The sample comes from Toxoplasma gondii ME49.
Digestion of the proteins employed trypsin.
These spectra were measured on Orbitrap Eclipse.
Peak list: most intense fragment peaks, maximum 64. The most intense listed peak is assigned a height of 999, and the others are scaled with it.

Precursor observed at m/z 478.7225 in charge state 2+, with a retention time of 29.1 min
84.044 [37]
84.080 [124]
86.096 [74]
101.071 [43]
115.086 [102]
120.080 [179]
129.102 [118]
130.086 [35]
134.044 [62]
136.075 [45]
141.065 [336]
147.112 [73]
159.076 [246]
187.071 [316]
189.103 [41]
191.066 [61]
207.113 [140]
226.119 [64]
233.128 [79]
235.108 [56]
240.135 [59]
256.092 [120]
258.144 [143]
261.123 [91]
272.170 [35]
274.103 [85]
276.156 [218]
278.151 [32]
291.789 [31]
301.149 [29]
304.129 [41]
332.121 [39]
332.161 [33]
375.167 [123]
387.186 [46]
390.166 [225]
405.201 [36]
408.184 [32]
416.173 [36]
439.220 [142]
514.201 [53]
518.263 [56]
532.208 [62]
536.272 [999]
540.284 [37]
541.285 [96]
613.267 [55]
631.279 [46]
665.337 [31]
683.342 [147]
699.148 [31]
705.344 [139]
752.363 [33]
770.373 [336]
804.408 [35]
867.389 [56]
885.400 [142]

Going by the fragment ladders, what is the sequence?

Precursor: m/z 478.7225; charge: 2+; neutral mass: 955.430 Da.

From the C-terminus, the y series, with water plus one proton (19.018) as its origin:
y1 147.112: +128.094 = K
y2 276.156: +129.044 = E
y3 439.220: +163.064 = Y
y4 536.272: +97.052 = P
y5 683.342: +147.070 = F
y6 770.373: +87.031 = S
y7 885.400: +115.027 = D
From the last y ion to the whole peptide (MH+): 71.04 = A

b series, N-terminal residue first, counted from a proton (1.007):
b ion 187.071: +186.064 = a gap that may be W, or A + D, or E + G (this step gives no order)
b ion 274.103: +87.032 = S

Spectrum assigned to ADSFPYEK (calc. 955.429 Da).

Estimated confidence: 99%
Ion assignments:
* 84.04 = imm E-H2O
* 84.08 = imm K-NH3
* 120.08 = imm F
* 129.10 = y1-H2O
* 130.09 = y1-NH3
* 136.08 = imm Y
* 147.11 = y1
* 159.08 = a2
* 187.07 = b2
* 207.11 = int SF-CO
* 233.13 = int PY-CO
* 235.11 = int SF
* 256.09 = b3-H2O
* 258.14 = y2-H2O
* 261.12 = int PY
* 274.10 = b3
* 276.16 = y2
* 332.16 = int SFP
* 390.17 = int PYE
* 439.22 = y3
* 518.26 = y4-H2O
* 536.27 = y4
* 665.34 = y5-H2O
* 683.34 = y5
* 752.36 = y6-H2O
* 770.37 = y6
* 867.39 = y7-H2O
* 885.40 = y7
Probably co-isolated: M[Oxidation]PEGTVVSNVEEK [z=3] - y3 405.20, b5 532.21, b6 631.28, y6 705.34, y7 804.41